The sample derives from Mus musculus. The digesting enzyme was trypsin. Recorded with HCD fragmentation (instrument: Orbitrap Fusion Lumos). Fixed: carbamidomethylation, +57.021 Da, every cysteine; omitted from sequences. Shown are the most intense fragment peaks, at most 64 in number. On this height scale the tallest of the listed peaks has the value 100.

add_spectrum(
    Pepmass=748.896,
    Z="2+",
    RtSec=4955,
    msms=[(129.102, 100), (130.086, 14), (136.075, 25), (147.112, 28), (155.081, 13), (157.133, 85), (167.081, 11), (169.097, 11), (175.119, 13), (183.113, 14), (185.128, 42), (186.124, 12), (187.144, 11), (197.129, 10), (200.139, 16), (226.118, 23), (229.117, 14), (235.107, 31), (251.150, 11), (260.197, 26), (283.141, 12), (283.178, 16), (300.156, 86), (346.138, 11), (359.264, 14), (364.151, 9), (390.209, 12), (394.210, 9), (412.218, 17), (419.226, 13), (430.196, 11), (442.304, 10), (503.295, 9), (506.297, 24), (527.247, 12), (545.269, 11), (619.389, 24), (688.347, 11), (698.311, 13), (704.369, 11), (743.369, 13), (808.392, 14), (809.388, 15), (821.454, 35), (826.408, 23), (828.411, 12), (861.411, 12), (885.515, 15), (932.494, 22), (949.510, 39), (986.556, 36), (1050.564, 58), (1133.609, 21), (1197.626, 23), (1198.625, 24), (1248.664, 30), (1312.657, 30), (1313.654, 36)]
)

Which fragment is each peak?
mz,ion
129.10,y1-18
300.16,b3
157.13,a2
1050.56,y8
185.13,b2
949.51,y7
1313.65,y10 13C
821.45,y6
1312.66,y10
1248.66,y10-64
147.11,y1
260.20,y2
619.39,y5
1198.63,y9 13C
506.30,y4
1197.63,y9
932.49,y7-17
885.52,y7-64
130.09,y1-17
229.12,internal LD
359.26,y3
704.37,y11-18^2
346.14,internal DFT-18
545.27,internal TQW(ox)L
442.30,y4-64
364.15,internal DFT

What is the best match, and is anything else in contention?
#1 ALDFTQW(ox)LM(ox)VLK | strong